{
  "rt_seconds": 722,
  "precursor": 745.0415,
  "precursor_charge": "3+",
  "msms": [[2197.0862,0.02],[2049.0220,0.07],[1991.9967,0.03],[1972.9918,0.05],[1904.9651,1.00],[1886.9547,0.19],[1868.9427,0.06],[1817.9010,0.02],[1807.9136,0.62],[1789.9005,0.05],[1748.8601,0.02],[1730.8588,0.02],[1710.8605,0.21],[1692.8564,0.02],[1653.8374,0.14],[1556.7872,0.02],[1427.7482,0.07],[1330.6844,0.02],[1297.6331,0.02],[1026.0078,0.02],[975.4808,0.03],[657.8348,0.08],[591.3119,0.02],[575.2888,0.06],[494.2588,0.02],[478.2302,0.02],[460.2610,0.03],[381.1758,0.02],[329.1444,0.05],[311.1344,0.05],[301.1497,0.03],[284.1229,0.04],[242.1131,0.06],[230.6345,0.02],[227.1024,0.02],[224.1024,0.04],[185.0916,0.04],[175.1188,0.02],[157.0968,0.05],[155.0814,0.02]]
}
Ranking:
1. SPGSPPGPELPIETALDDRER (99%)
Molecular formula: C95H153N27O35 | Precursor mass error: +0.2 ppm | Backbone bonds with an ion: 13 of 20 | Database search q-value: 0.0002 | Measured neutral mass: 2232.103 Da | Order not shown by the fragments: S1-P2, P11-E13, T14-D17, R19-E20
Peak assignments: 175.1188 is y1, 460.2610 is y3, 230.6345 is y3(2+), 575.2888 is y4, 975.4808 is y8, 657.8348 is y11(2+), 1427.7482 is y12, 1556.7872 is y13, 1653.8374 is y14, 1710.8605 is y15, 1807.9136 is y16, 1904.9651 is y17, 1991.9967 is y18, 2049.0220 is y19, 185.0916 is b2, 242.1131 is b3, 329.1444 is b4, 1297.6331 is y11-17, 1692.8564 is y15-18, 1789.9005 is y16-18, 1886.9547 is y17-18, 224.1024 is b3-18, 311.1344 is b4-18, 157.0968 is a2, 301.1497 is a4, 155.0814 is internal-PG, 227.1024 is internal-PE, 284.1229 is internal-GPE, 381.1758 is internal-PGPE, 478.2302 is internal-PPGPE, 494.2588 is internal-PGPEL, 591.3119 is internal-PPGPEL

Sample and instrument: Digestion of the proteins employed trypsin. Instrument: Orbitrap Fusion Lumos.